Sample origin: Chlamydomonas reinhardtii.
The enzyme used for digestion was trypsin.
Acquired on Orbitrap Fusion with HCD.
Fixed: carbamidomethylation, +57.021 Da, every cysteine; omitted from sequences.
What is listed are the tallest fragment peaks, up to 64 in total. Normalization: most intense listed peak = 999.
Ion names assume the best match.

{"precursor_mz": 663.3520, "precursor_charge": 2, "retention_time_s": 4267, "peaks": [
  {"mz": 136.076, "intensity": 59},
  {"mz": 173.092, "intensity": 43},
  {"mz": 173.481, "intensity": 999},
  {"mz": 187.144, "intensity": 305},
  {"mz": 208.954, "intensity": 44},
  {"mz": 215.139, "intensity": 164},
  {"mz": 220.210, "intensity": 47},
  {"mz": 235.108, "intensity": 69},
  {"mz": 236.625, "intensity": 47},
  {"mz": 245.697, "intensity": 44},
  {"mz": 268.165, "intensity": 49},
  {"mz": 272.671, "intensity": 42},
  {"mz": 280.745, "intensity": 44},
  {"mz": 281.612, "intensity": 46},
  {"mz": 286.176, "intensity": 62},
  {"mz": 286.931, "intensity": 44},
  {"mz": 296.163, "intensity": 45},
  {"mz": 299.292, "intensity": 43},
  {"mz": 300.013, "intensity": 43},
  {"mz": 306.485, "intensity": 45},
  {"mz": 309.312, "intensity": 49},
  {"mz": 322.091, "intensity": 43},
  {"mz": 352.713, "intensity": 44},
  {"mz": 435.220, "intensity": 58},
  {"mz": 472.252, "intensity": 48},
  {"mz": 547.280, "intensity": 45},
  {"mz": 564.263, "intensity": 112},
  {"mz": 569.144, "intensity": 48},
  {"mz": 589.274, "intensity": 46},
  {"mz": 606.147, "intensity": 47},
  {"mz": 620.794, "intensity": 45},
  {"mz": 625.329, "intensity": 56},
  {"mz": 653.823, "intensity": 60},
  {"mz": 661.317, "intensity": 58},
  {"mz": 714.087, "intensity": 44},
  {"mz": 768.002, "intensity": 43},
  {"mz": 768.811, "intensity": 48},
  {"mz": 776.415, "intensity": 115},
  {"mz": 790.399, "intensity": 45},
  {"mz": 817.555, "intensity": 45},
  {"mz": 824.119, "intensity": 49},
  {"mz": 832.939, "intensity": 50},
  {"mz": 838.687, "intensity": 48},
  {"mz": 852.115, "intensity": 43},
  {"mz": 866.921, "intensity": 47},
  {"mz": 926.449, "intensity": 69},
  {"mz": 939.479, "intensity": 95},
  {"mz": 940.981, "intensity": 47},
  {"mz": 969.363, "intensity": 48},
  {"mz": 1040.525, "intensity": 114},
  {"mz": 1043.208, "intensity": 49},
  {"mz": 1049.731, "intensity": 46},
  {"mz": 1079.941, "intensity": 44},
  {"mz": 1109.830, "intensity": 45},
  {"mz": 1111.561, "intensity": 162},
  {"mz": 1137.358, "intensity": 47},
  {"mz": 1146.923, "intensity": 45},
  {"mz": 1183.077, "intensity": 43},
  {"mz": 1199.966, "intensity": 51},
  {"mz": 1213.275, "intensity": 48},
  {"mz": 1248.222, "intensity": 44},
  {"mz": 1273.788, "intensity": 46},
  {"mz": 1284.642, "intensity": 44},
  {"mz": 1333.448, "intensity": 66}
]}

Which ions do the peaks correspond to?
435.220 (y5); 564.263 (y6); 776.415 (y8); 939.479 (y9); 1040.525 (y10); 1111.561 (y11); 215.139 (b2); 286.176 (b3); 547.280 (y11-H2O^2); 268.165 (b3-H2O); 187.144 (a2); 136.076 (immonium Y)

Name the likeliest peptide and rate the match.
TLATYIVEGGSSK
Confidence: 0.99

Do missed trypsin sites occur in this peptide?
No missed sites.